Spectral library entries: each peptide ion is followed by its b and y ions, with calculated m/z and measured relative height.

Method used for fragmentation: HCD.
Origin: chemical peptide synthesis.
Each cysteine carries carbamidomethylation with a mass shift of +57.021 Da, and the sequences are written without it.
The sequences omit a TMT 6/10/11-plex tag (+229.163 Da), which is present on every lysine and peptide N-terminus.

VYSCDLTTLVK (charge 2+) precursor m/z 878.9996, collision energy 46
[329.239,100%] [b1]
[376.276,54%] [y1]
[475.344,22%] [y2]
[492.302,40%] [b2]
[579.334,18%] [b3]
[588.428,9%] [y3]
[689.476,6%] [y4]
[739.365,9%] [b4]
[790.524,3%] [y5]
[854.392,79%] [b5]
[903.608,1%] [y6]
[967.476,10%] [b6]
[1068.523,7%] [b7]
[1169.571,1%] [b8]

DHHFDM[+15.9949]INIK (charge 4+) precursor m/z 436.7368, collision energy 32
[245.184,1%] [y2++]
[294.475,15%] [b5+++]
[310.161,14%] [b3++]
[343.487,8%] [b6+++]
[345.197,21%] [b1]
[376.276,97%] [y1]
[383.695,7%] [b4++]
[441.209,100%] [b5++]
[482.256,20%] [b2]
[489.360,31%] [y2]
[514.727,70%] [b6++]
[571.269,7%] [b7++]
[603.403,12%] [y3]
[619.315,10%] [b3]
[628.290,8%] [b8++]
[766.383,2%] [b4]
[881.410,2%] [b5]

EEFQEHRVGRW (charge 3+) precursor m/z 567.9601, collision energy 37
[205.097,12%] [y1]
[359.213,25%] [b1]
[405.728,100%] [y6++]
[418.220,15%] [y3]
[488.255,95%] [b2]
[517.288,47%] [y4]
[593.296,17%] [b7++]
[607.812,24%] [y9++]
[635.324,68%] [b3]
[642.830,6%] [b8++]
[671.341,33%] [b9++]
[672.334,38%] [y10++]
[763.382,74%] [b4]
[892.425,98%] [b5]
[1029.484,9%] [b6]

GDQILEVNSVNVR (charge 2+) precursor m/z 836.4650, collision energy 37
[175.119,60%] [y1]
[274.187,12%] [y2]
[287.192,13%] [b1]
[388.230,9%] [y3]
[402.219,100%] [b2]
[487.299,6%] [y4]
[530.277,70%] [b3]
[574.331,12%] [y5]
[643.361,72%] [b4]
[688.374,13%] [y6]
[756.445,45%] [b5]
[787.442,36%] [y7]
[885.488,73%] [b6]
[916.485,19%] [y8]
[984.556,26%] [b7]
[1029.569,30%] [y9]
[1098.599,13%] [b8]
[1142.653,15%] [y10]
[1185.631,11%] [b9]
[1270.711,38%] [y11]
[1284.700,3%] [b10]
[1385.738,8%] [y12]
[1398.743,6%] [b11]

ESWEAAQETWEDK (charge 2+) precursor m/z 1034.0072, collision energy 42
[359.213,74%] [b1]
[376.276,100%] [y1]
[446.245,68%] [b2]
[491.303,27%] [y2]
[620.345,16%] [y3]
[632.324,30%] [b3]
[761.367,69%] [b4]
[806.425,13%] [y4]
[832.404,40%] [b5]
[903.441,19%] [b6]
[907.472,7%] [y5]
[1031.500,9%] [b7]
[1036.515,3%] [y6]
[1160.542,5%] [b8]
[1235.611,1%] [y8]
[1261.590,1%] [b9]
[1306.648,2%] [y9]

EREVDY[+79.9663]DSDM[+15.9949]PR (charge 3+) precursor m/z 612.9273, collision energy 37
[175.119,17%] [y1]
[258.161,10%] [b2++]
[272.172,19%] [y2]
[322.682,28%] [b3++]
[359.213,4%] [b1]
[372.216,14%] [b4++]
[419.207,16%] [y3]
[429.730,81%] [b5++]
[534.234,3%] [y4]
[551.244,10%] [b6++]
[608.758,48%] [b7++]
[621.266,10%] [y5]
[652.274,14%] [b8++]
[709.787,100%] [b9++]
[736.293,4%] [y6]
[783.305,5%] [b10++]
[979.323,3%] [y7]
[1094.350,3%] [y8]

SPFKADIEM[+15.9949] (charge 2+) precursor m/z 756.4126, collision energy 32
[166.053,3%] [y1]
[295.096,1%] [y2]
[317.202,23%] [b1]
[459.794,5%] [b4++]
[495.313,5%] [b5++]
[552.826,100%] [b6++]
[561.323,2%] [b3]
[598.315,2%] [y8++]
[609.368,17%] [b7++]
[673.890,41%] [b8++]
[918.581,1%] [b4]
[951.502,2%] [y6]
[1104.645,6%] [b6]
[1195.623,7%] [y8]
[1217.729,2%] [b7]
[1346.772,1%] [b8]

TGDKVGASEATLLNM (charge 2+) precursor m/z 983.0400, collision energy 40
[150.058,4%] [y1]
[264.101,10%] [y2]
[331.218,10%] [b1]
[377.185,2%] [y3]
[388.239,4%] [b2]
[503.266,51%] [b3]
[544.329,22%] [b7++]
[587.845,23%] [b8++]
[652.367,100%] [b9++]
[687.885,80%] [b10++]
[738.409,46%] [b11++]
[794.951,8%] [b12++]
[860.524,11%] [b4]
[959.593,5%] [b5]
[1016.614,5%] [b6]
[1087.651,4%] [b7]
[1303.726,4%] [b9]
[1374.763,3%] [b10]

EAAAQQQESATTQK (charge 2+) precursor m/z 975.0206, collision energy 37
[359.213,66%] [b1]
[376.276,64%] [y1]
[430.250,75%] [b2]
[501.287,100%] [b3]
[504.334,41%] [y2]
[572.324,78%] [b4]
[605.382,49%] [y3]
[700.383,69%] [b5]
[706.430,46%] [y4]
[777.467,27%] [y5]
[828.441,41%] [b6]
[864.499,51%] [y6]
[956.500,29%] [b7]
[993.541,39%] [y7]
[1085.542,32%] [b8]
[1121.600,34%] [y8]
[1172.574,20%] [b9]
[1243.612,14%] [b10]
[1249.659,31%] [y9]
[1344.659,10%] [b11]
[1377.717,19%] [y10]
[1445.707,7%] [b12]
[1448.754,24%] [y11]
[1519.791,10%] [y12]
[1573.766,8%] [b13]
[1590.828,15%] [y13]